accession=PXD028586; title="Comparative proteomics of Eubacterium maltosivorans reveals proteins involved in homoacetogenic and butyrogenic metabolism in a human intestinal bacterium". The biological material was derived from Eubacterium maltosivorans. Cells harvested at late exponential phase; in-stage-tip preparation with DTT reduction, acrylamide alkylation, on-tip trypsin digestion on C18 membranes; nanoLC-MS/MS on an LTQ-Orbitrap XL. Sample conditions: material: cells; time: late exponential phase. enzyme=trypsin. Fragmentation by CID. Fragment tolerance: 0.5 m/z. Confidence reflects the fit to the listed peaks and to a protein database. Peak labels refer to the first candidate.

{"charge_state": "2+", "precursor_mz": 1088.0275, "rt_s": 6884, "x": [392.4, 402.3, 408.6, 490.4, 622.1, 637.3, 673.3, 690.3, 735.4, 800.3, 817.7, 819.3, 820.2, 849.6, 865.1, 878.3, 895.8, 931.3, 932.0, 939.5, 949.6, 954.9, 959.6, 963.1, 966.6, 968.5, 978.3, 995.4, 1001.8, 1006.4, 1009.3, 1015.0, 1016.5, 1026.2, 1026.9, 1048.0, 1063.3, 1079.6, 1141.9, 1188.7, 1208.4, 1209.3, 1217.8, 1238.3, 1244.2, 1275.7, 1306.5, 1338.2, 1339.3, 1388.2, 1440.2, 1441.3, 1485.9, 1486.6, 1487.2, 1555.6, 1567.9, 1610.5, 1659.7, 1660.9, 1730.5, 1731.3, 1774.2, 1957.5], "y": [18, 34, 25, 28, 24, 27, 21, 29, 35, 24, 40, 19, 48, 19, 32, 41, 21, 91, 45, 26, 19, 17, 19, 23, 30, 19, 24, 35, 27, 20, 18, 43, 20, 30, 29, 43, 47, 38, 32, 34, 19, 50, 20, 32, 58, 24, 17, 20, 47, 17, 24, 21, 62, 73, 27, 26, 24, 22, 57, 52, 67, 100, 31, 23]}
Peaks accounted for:
m/z 402.3: y4
m/z 622.1: y6
m/z 735.4: y7
m/z 931.3: y9
m/z 1209.3: y11
m/z 1485.9: y13
m/z 1659.7: y14
m/z 1730.5: y15
m/z 690.3: b7
m/z 966.6: b9
m/z 1244.2: b11
m/z 1610.5: b15
m/z 673.3: b7-NH3
m/z 819.3: b8-H2O
m/z 820.2: b8-NH3
m/z 1063.3: b10-H2O
Sequence: SGNSVAC(pam)FEDYPVLGYAIAK (99%)
Calculated monoisotopic mass: 2174.0354 Da
Error: +2.3 ppm
Explained intensity: 33%
Bonds covered: 9 of 19
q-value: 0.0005
Measured neutral mass: 2174.040 Da
Residues whose order the peaks leave open: S1-V5, F8-E9, D10-Y11, P12-V13, A17-K20